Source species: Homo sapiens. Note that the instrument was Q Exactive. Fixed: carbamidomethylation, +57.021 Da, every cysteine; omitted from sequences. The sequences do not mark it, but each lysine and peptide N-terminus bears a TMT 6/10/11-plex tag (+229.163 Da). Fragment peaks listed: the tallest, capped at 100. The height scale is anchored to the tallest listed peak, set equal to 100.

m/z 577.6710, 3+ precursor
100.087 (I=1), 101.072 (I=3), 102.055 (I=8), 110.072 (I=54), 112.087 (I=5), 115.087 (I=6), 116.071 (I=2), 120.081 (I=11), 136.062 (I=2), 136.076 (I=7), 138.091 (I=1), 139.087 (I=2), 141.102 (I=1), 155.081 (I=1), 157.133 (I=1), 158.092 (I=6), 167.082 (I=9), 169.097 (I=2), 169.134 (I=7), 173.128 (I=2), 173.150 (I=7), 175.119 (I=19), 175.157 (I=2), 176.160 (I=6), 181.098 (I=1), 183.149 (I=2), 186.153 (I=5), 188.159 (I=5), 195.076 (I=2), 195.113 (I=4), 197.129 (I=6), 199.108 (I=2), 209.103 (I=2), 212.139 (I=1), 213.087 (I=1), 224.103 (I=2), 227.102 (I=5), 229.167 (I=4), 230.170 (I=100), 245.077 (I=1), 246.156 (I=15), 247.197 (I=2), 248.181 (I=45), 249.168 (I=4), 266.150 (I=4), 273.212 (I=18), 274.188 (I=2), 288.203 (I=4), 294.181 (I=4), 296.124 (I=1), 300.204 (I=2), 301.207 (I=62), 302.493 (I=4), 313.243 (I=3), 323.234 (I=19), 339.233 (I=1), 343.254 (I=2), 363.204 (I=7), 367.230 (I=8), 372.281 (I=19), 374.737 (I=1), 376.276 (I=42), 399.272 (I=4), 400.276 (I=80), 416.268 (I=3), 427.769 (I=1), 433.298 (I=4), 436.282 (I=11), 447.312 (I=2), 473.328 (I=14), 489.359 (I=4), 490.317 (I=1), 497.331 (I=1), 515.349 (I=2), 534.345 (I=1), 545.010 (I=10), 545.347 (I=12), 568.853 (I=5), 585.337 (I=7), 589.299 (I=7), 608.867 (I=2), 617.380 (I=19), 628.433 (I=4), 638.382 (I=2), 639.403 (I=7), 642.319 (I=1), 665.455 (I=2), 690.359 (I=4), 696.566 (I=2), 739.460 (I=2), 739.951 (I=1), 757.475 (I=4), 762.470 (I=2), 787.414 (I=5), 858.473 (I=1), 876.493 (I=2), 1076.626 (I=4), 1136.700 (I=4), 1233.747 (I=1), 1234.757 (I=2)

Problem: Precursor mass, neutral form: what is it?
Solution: The expression (m/z − 1.00728) × 3 evaluates to 1729.991 Da.

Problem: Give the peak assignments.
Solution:
376.276 → y1
323.234 → y3^2+
436.282 → y5^2+
301.207 → b1
400.276 → b2
497.331 → b3
515.349 → y2-17
628.433 → y3-17
757.475 → y4-17
427.769 → y5-17^2+
1136.700 → y8-98
568.853 → y8-98^2+
1233.747 → y9-98
617.380 → y9-98^2+
762.470 → b6-98
273.212 → a1
372.281 → a2
545.010 → prec-98^3+
294.181 → internal-VPP
102.055 → imm. E
112.087 → imm. R-17
230.170 → cleaved tag
545.347 → prec-98^3+ isotope
1234.757 → y9-98 isotope

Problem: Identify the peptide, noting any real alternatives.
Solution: {"AVPPVS(ph)PELRK": "near certain"}